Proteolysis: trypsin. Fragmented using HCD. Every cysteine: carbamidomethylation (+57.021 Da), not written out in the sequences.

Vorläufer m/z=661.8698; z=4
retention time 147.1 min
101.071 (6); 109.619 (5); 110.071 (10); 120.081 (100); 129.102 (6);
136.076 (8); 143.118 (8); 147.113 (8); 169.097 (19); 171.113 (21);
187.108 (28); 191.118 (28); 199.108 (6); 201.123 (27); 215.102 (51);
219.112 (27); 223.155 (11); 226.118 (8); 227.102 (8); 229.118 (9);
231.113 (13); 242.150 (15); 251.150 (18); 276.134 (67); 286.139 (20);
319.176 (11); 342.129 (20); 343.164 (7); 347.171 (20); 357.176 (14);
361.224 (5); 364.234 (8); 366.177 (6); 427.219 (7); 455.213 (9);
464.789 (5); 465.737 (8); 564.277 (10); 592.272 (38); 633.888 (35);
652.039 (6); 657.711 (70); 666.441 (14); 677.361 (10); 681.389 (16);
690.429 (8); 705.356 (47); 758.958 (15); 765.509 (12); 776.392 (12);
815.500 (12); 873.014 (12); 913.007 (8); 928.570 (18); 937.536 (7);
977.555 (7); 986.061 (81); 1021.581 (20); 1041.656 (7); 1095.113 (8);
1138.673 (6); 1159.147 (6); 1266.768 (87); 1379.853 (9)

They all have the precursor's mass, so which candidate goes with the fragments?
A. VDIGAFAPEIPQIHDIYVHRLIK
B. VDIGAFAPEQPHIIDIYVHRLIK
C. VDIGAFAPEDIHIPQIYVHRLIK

C, VDIGAFAPEDIHIPQIYVHRLIK. Matches (b and y ions) = 15 for A, 15 for B and 21 for C.

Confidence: 99%
Fragment matches: 101.07 -> immonium Q; 110.07 -> immonium H; 120.08 -> immonium F; 129.10 -> y1-H2O; 136.08 -> immonium Y; 143.12 -> internal IG-CO; 147.11 -> y1; 169.10 -> internal AP; 171.11 -> internal IG; 187.11 -> a2; 191.12 -> internal AF-CO; 199.11 -> internal PE-CO; 201.12 -> internal DI-CO; 215.10 -> b2; 219.11 -> internal AF; 223.16 -> internal IH-CO; 226.12 -> internal PQ; 227.10 -> internal PE; 229.12 -> internal DI; 242.15 -> internal QI; 251.15 -> internal IH; 276.13 -> internal GAF; 286.14 -> internal DIG; 342.13 -> internal PED; 347.17 -> internal GAFA; 357.18 -> internal DIGA; 364.23 -> internal IHI; 366.18 -> internal DIH; 455.21 -> internal PEDI; 464.79 -> y7 2+; 592.27 -> internal PEDIH; 633.89 -> y10 2+; 657.71 -> y16 3+; 666.44 -> y5; 681.39 -> y17 3+; 690.43 -> y11 2+; 705.36 -> internal PEDIHI; 758.96 -> y12 2+; 765.51 -> y6; 815.50 -> y13 2+; 873.01 -> y14 2+; 928.57 -> y7; 937.54 -> y15 2+; 977.56 -> y16-NH3 2+; 986.06 -> y16 2+; 1021.58 -> y17 2+; 1041.66 -> y8; 1095.11 -> y18 2+; 1159.15 -> y20 2+; 1266.77 -> y10; 1379.85 -> y11